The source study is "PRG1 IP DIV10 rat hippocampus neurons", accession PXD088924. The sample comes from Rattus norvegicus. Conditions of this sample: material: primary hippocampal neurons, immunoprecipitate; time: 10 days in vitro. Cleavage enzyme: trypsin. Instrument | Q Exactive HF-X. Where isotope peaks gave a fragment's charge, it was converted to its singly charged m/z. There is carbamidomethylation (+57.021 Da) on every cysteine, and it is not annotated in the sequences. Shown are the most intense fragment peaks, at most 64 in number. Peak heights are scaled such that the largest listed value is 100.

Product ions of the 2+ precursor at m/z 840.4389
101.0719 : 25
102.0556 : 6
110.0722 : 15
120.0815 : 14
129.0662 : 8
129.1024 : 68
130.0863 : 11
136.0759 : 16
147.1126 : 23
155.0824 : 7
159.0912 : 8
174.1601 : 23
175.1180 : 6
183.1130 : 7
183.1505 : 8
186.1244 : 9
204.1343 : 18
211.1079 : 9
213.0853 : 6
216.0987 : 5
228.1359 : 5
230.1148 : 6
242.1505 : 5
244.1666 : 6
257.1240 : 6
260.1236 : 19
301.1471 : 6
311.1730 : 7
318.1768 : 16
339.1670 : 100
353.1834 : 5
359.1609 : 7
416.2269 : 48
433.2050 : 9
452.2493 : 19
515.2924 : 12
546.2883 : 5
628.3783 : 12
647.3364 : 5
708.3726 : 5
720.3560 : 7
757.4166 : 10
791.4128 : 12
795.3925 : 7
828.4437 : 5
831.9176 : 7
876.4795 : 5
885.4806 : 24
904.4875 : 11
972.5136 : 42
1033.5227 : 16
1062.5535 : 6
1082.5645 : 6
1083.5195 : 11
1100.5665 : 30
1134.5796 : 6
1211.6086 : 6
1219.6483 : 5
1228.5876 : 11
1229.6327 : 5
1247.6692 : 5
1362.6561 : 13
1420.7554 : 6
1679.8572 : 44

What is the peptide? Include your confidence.
DRTYLAALETLDNGK (fairly confident)

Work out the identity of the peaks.
102.0556 (E immonium); 129.1024 (y1-H2O); 130.0863 (y1-NH3); 136.0759 (Y immonium); 147.1126 (y1); 186.1244 (y2-H2O); 204.1343 (y2); 301.1471 (y3-NH3); 318.1768 (y3); 433.2050 (y4); 546.2883 (y5); 647.3364 (y6); 791.4128 (b7); 831.9176 (precursor-NH3++); 904.4875 (b8); 1033.5227 (b9); 1134.5796 (b10); 1247.6692 (b11); 1679.8572 (precursor)

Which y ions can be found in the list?
y1, y2, y3, y4, y5 and y6.

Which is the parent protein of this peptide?
Aldehyde dehydrogenase, mitochondrial (Aldh2, P11884), residues 117 to 131.

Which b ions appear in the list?
b7, b8, b9, b10 and b11.